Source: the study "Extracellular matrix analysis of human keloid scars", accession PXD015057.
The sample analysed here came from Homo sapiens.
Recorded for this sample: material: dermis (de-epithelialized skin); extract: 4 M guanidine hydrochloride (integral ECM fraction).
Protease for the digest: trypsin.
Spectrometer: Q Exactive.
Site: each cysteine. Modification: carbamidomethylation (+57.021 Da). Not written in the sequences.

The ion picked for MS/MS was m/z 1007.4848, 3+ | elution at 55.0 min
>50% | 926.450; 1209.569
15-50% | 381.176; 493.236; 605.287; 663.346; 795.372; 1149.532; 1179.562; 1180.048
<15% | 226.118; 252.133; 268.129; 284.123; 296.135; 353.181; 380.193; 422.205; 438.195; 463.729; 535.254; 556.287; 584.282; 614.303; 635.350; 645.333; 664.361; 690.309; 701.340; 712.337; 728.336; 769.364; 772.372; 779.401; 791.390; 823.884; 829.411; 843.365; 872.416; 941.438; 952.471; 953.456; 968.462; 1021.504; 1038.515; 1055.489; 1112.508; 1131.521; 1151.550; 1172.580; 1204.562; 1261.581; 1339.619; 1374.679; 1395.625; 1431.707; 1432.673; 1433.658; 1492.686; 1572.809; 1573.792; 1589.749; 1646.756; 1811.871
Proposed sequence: GLP[Oxidation]GPPGAPGPQGFQGPPGEPGEPGASGPMGPR (very weak, 20%); else GLPGPP[Oxidation]GAPGPQGFQGPPGEPGEPGASGPMGPR (very weak, 20%)
Matched peaks, taking the likeliest candidate: y13 = 1209.569; y10 = 926.450; y17^2 = 795.372; b8 = 663.346; y13^2 = 605.287; internal PPGE = 381.176; y16 = 1492.686; internal PGE = 284.123; b15 = 1374.679; b16 = 1431.707; y10^2 = 463.729; a8 = 635.350; internal PGEPG = 438.195; y18 = 1646.756; internal P[Oxidation]GP = 268.129; y7 = 701.340; b20 = 1811.871; y17 = 1589.749; internal PPGEPG = 535.254; y12 = 1112.508; internal GPP = 252.133; internal P[Oxidation]GPPG = 422.205; y15 = 1395.625; y18^2 = 823.884; y8 = 772.372; internal PQ = 226.118; y6 = 614.303; b8-H2O = 645.333; internal PGPQ = 380.193; internal PGPQGF = 584.282; y11 = 1055.489